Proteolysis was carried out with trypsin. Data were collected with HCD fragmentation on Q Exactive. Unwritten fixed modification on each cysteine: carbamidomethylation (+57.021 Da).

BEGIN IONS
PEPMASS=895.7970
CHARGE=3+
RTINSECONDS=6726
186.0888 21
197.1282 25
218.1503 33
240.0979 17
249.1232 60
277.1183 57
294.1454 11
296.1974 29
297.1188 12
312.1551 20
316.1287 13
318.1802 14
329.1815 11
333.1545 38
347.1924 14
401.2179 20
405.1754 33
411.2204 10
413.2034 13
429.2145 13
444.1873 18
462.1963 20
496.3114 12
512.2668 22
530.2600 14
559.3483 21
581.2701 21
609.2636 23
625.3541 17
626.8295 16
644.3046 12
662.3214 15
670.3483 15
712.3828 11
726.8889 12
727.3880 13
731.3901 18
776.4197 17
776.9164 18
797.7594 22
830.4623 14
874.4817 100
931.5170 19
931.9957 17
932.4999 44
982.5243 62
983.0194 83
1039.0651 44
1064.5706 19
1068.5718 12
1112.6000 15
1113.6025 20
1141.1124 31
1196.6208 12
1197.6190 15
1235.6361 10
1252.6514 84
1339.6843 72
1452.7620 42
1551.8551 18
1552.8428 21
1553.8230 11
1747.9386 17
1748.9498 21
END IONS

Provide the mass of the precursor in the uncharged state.
Taking the proton mass 1.00728 off the m/z and then multiplying by 3 gives 2684.369 Da.

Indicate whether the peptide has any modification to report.
No modifications to list.

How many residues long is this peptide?
25 residues.

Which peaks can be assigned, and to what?
y2 +AK (218.1503), y3 +E (347.1924), y5 +VL (559.3483), y7 +GD (731.3901), y8 +V (830.4623), y9 +T (931.5170), y10 +H (1068.5718), y12 +PS (1252.6514), y12²⁺ (626.8295), y13 +S (1339.6843), y13²⁺ (670.3483), y14 +L (1452.7620), y14²⁺ (726.8889), y15 +V (1551.8551), y15²⁺ (776.4197), y17 +PV (1747.9386), y17²⁺ (874.4817), y18²⁺ +D (931.9957), y19²⁺ +T (982.5243), y20²⁺ +I (1039.0651), y21²⁺ +F (1112.6000), y22²⁺ +G (1141.1124), b2 +FE (277.1183), b3 +Q (405.1754), b4 +G (462.1963), b5 +F (609.2636), y3-H2O (329.1815), y12-NH3 (1235.6361), y23-NH3²⁺ (1196.6208), b4-H2O (444.1873), a2 (249.1232), a5 (581.2701), int(QG) (186.0888), int(PV) (197.1282), int(PVV) (296.1974), int(DPV) (312.1551), int(GFI) (318.1802), int(QGF) (333.1545), int(DPVV) (411.2204), int(TDPV) (413.2034), int(PVVLS) (496.3114), y14²⁺ isotope (727.3880), y15²⁺ isotope (776.9164), y19²⁺ isotope (983.0194), y17 isotope (1748.9498)

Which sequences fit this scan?
FEQGFITDPVVLSPSHTVGDVLEAK, probability 0.99

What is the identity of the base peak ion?
m/z 874.4817, ion y17²⁺, the last 17 residues (PVVLSPSHTVGDVLEAK), charge 2+.

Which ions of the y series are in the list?
y2, y3, y5, y7, y8, y9, y10, y12, y13, y14, y15, y17, y18, y19, y20, y21 and y22.